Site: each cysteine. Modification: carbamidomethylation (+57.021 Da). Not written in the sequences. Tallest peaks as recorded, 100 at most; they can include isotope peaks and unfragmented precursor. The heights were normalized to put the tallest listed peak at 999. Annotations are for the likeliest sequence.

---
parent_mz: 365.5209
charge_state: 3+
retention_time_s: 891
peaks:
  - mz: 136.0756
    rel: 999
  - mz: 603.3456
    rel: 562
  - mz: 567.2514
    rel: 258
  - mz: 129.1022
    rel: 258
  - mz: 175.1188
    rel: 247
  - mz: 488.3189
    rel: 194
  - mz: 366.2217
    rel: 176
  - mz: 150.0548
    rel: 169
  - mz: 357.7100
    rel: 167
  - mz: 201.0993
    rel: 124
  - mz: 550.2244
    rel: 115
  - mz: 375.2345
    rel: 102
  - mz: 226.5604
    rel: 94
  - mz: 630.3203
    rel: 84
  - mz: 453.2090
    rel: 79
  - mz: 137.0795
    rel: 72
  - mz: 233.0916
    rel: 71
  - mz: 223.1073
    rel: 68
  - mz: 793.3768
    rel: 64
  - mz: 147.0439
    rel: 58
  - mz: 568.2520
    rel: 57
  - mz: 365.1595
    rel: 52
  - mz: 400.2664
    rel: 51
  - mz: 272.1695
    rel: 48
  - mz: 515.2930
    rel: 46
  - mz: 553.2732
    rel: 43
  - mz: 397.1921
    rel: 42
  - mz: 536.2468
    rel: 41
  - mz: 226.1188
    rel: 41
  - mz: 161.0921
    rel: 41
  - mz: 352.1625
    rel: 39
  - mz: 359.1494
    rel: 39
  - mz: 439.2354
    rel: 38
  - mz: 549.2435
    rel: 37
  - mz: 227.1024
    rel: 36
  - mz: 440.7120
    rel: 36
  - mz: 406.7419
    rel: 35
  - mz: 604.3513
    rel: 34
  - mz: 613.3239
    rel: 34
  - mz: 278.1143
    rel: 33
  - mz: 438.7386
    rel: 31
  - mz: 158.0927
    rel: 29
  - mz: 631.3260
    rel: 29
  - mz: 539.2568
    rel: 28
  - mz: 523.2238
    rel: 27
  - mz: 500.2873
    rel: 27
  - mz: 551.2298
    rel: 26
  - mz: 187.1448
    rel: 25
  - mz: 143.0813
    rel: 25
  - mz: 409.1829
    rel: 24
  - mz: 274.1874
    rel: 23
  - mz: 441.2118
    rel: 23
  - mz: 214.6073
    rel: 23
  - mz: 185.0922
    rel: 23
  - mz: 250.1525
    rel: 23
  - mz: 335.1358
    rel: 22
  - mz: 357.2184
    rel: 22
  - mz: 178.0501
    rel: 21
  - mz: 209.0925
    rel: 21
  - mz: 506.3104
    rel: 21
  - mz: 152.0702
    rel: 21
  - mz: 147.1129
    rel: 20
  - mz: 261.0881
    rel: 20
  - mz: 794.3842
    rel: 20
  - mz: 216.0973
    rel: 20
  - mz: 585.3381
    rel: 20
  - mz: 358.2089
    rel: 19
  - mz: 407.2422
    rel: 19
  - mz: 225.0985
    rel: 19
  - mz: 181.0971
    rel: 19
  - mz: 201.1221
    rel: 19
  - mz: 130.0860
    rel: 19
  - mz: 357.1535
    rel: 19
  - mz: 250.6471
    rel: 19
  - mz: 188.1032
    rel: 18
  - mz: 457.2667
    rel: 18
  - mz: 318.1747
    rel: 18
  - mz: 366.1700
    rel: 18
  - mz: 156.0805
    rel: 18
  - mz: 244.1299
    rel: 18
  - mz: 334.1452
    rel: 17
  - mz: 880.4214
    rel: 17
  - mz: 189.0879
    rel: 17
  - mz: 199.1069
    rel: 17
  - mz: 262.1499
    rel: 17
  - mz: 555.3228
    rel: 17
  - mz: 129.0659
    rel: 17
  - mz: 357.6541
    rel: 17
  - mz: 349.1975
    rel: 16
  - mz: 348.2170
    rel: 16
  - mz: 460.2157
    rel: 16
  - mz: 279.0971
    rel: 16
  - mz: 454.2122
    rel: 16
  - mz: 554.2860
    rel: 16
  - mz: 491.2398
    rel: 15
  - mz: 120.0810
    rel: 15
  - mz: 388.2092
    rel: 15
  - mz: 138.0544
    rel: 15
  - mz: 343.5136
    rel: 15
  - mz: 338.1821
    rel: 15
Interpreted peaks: 175.12 [y1]; 272.17 [y2]; 400.27 [y3]; 515.29 [y4]; 630.32 [y5]; 793.38 [y6]; 397.19 [y6++]; 880.42 [y7]; 440.71 [y7++]; 491.24 [y8++]; 158.09 [y1-NH3]; 187.14 [a2]; 136.08 [Y immonium]; 137.08 [Y immonium iso1]; 441.21 [y7++ iso1]; 631.33 [y5 iso1]; 794.38 [y6 iso1]
Assignment: ITSYDDKPR, 99%
Modified residues: none; Chemical formula: C47H75N13O17; Monoisotopic mass: 1093.5404 Da; Mass error: +0.4 ppm; Backbone bonds with an ion: 8 of 8; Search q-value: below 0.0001; From protein: 5'-nucleotidase/2',3'-cyclic phosphodiesterase-like hydrolase (Ferpe_0915, H9UBY3); Position in protein: 496-504; Taxon: Fervidobacterium pennivorans

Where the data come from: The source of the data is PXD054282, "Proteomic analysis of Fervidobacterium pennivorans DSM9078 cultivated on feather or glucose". Origin (species): Fervidobacterium pennivorans DSM 9078. Sample details: strain: DSM 9078; genome: CP003260. Digestion enzyme: trypsin. Note that the instrument was Orbitrap Exploris 480.